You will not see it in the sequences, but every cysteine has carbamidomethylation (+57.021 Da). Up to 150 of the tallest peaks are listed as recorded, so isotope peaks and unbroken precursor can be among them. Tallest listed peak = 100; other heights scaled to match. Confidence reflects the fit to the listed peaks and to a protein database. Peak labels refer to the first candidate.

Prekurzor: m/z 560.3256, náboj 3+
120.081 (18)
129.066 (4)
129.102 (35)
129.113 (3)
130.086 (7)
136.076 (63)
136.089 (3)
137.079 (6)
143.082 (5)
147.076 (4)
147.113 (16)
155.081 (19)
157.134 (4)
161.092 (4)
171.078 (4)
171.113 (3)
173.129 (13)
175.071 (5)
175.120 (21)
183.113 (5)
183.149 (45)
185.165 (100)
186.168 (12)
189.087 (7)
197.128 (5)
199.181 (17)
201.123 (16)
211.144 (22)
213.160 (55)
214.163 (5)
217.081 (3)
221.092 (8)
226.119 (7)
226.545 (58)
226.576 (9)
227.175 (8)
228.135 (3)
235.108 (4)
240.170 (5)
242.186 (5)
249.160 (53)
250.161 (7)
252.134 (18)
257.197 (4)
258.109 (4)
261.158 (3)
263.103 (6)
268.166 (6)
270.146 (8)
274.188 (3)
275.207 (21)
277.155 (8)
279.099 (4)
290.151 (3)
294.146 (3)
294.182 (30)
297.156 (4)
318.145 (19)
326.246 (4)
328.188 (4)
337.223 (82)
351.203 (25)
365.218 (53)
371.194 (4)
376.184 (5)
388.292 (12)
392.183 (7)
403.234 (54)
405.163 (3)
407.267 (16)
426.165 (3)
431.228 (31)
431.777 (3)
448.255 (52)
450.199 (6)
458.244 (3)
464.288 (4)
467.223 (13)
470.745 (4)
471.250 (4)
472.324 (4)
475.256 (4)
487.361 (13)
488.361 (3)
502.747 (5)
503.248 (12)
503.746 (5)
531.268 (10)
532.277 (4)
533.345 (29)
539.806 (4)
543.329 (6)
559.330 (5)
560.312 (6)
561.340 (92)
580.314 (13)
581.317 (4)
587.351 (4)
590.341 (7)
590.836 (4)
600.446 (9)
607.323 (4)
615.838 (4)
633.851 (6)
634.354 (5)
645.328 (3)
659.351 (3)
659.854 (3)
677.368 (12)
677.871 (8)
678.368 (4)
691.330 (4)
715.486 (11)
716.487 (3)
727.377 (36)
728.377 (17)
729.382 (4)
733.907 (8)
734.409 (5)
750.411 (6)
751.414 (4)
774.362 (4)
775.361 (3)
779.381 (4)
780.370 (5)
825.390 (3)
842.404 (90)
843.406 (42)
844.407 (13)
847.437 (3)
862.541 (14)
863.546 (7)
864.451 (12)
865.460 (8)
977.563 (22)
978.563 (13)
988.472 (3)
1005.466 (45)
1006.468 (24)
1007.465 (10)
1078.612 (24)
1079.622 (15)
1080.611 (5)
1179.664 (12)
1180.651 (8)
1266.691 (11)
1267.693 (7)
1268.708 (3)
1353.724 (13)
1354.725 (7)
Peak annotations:
* 120.081 = imm F
* 129.102 = y(1)-H2O
* 130.086 = y(1)-NH3
* 147.113 = y(1)
* 185.165 = a(2)
* 186.168 = a(2) iso1
* 213.160 = b(2)
* 214.163 = b(2) iso1
* 257.197 = y(2)-H2O
* 275.207 = y(2)
* 326.246 = b(3)
* 328.188 = int DIV
* 376.184 = int FDI
* 388.292 = y(3)
* 405.163 = int STTD
* 431.777 = y(7)++
* 475.256 = int FDIV
* 487.361 = y(4)
* 488.361 = y(4) iso1
* 539.806 = y(9)++
* 590.341 = y(10)++
* 600.446 = y(5)
* 633.851 = y(11)++
* 634.354 = y(11)++ iso1
* 677.368 = y(12)++
* 677.871 = y(12)++ iso1
* 678.368 = y(12)++ iso2
* 733.907 = y(13)++
* 734.409 = y(13)++ iso1
* 862.541 = y(7)
* 863.546 = y(7) iso1
* 977.563 = y(8)
* 978.563 = y(8) iso1
* 1078.612 = y(9)
* 1079.622 = y(9) iso1
* 1179.664 = y(10)
* 1266.691 = y(11)
* 1267.693 = y(11) iso1
* 1353.724 = y(12)
* 1354.725 = y(12) iso1
Possible sequences:
- VLLSSTTDFDIVIKK - 99%
PTMs: none | Explained intensity: 26% | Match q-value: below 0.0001 | Source protein: Uncharacterized protein (Ferpe_1343, H9UD27) | Residues: 352-366 | Measured neutral mass: 1677.955 Da | Cleavage: one end was not made by the enzyme | Order taken from the database: V1-L2, F9-D10

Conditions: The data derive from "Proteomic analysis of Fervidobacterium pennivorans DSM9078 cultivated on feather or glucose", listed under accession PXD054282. Organism of origin: Fervidobacterium pennivorans DSM 9078. Sample details: strain: DSM 9078; genome: CP003260. The sample was digested using trypsin. Instrument = Orbitrap Exploris 480.